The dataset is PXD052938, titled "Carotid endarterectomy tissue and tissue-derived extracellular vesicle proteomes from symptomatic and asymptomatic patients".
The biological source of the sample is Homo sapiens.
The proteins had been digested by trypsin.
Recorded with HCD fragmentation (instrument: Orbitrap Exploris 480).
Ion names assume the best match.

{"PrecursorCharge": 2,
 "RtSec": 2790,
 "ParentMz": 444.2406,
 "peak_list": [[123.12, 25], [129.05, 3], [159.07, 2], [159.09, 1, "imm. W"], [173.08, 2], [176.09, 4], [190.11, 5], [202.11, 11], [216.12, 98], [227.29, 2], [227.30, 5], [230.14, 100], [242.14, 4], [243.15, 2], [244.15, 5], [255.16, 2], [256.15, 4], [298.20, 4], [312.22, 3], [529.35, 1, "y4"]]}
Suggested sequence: GDWLQLR
Confidence: low
Alternatives: none found